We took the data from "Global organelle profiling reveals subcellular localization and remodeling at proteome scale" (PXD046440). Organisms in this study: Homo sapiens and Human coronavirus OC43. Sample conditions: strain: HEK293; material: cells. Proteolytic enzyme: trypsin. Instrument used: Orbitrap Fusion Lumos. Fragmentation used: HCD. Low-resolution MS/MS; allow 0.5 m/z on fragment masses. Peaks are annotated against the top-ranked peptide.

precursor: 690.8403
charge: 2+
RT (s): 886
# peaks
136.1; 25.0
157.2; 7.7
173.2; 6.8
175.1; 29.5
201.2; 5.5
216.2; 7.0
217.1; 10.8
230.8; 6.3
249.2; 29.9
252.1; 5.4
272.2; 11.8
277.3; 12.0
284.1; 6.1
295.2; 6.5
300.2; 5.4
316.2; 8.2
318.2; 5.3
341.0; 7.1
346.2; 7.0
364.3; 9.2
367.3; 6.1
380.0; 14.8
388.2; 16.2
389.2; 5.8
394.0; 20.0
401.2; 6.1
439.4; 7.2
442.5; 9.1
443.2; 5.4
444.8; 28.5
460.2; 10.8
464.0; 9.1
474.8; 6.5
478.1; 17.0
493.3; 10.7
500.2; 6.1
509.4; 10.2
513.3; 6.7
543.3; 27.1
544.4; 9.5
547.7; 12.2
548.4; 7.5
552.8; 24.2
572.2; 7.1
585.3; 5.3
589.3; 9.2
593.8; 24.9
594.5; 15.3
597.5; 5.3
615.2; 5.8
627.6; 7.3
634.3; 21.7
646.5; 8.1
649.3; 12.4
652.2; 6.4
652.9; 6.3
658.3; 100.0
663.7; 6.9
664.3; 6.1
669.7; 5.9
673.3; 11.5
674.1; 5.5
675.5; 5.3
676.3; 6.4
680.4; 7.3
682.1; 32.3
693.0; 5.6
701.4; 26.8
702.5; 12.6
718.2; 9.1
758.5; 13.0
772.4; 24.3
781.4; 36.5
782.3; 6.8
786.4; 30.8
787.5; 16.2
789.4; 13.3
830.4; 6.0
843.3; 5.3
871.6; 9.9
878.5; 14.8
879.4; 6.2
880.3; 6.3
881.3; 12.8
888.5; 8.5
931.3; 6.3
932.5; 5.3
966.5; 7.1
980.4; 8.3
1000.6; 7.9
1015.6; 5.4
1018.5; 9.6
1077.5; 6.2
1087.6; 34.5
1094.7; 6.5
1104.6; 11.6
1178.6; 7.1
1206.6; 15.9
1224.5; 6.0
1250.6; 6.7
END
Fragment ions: 175.1 is y1 +R, 460.2 is y3 +RE, 589.3 is y4 +E, 718.2 is y5 +E, 789.4 is y6 +A, 888.5 is y7 +V, 444.8 is y7(2+), 509.4 is y8(2+) +E, 1104.6 is y9 +S, 552.8 is y9(2+), 634.3 is y10(2+) +Y, 277.3 is b2 +LY, 364.3 is b3 +S, 493.3 is b4 +E, 1077.5 is b9, 1206.6 is b10 +E, 443.2 is y3-17, 701.4 is y5-17, 772.4 is y6-17, 1087.6 is y9-17, 1250.6 is y10-17, 346.2 is b3-18, 249.2 is a2, 682.1 is precursor-18(2+), 136.1 is imm. Y, 702.5 is y5-17 M+1
Proposed peptide: LYSEVAEERER (very strong)
Chemical formula: C58H93N17O22
Explained intensity: 36%
Backbone bonds with an ion: 10 of 10
Protein match: Centrosomal protein of 131 kDa (CEP131, Q9UPN4)
Residues: 796-806